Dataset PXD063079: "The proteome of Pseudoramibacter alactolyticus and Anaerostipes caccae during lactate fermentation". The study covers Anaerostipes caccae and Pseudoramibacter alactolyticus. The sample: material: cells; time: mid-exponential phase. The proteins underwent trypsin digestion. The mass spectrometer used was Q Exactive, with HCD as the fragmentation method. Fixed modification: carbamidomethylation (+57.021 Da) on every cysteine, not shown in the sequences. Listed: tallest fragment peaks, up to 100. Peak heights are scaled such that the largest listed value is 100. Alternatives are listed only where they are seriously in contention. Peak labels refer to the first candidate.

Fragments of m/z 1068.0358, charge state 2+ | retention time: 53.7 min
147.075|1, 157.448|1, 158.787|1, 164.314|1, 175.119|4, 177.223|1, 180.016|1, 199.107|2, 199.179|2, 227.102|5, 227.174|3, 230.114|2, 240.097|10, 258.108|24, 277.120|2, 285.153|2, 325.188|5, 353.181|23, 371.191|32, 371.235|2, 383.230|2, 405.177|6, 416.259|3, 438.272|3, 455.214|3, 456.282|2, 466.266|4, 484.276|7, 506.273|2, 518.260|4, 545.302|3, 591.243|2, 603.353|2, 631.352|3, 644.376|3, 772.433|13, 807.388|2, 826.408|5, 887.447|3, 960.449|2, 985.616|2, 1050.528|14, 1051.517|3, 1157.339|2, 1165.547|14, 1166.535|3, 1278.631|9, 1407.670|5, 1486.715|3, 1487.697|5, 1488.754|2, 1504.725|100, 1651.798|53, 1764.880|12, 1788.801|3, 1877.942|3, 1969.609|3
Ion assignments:
y1 +R: 175.12
y3 +QI: 416.26
y4 +E: 545.30
y5 +V: 644.38
y6 +Q: 772.43
y7 +D: 887.45
y8 +Y: 1050.53
y9 +D: 1165.55
y10 +I: 1278.63
y11 +E: 1407.67
y12 +P: 1504.73
y13 +F: 1651.80
y13++: 826.41
y14 +I: 1764.88
y15 +L: 1877.94
b2 +EQ: 258.11
b3 +L: 371.19
b4 +I: 484.28
b5 +F: 631.35
y12-H2O: 1486.72
y12-NH3: 1487.70
b2-H2O: 240.10
b3-H2O: 353.18
b4-H2O: 466.27
a2: 230.11
a4: 456.28
a5: 603.35
internal PE-CO: 199.11
internal LI-CO: 199.18
internal PE: 227.10
internal LI: 227.17
internal PEID: 455.21
Top hit: EQLIFPEIDYDQVEQIR (prob. 99%)
Mods: none | Calculated mass: 2134.0582 Da | Matched intensity: 86% | Protein: Large ribosomal subunit protein uL5 (rplE, E6MHL4) | Position in protein: 131-147 | Taxon: Pseudoramibacter alactolyticus | Order taken from the database: E1-Q2, Q15-I16